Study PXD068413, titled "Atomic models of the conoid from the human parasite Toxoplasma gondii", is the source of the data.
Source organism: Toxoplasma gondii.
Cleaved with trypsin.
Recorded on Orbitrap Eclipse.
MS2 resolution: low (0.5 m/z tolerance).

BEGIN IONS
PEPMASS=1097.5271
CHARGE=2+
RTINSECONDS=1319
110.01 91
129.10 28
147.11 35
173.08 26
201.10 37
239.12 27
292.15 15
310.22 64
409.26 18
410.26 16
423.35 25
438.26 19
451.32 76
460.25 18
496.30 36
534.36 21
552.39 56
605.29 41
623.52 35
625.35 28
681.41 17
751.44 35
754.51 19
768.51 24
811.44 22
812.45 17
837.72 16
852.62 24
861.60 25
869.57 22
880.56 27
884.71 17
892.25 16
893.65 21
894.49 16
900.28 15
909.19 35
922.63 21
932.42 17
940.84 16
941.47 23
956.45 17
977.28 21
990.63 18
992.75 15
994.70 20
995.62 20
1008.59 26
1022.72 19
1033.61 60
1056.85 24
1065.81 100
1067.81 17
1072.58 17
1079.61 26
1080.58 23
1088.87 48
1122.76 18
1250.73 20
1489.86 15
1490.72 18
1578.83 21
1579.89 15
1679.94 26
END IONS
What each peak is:
imm. H	110.01
b4	451.32
y2	310.22
b5	552.39
prec-H2O 2+	1088.87
b6-H2O	605.29
b2	201.10
y4	496.30
b6	623.52
y1	147.11
b7	751.44
y5	625.35
y1-H2O	129.10
b8	880.56
a2	173.08
a4	423.35
y7	811.44
b5-H2O	534.36
b16 2+	893.65
y6	754.51
y3	409.26
b10	1122.76
y9	1072.58
y2-H2O	292.15
Hits:
* SLIHTAQENKNM(+15.99)GEESVYK, 99%
Chemical formula: C92H148N26O34S
Monoisotopic mass: 2193.0372 Da
Intensity explained: 48%
Protein's organism: Toxoplasma gondii
Measured neutral mass: 2193.040 Da
Stretches of unproven order: S1-L2, I3-H4, N9-K10, N11-M12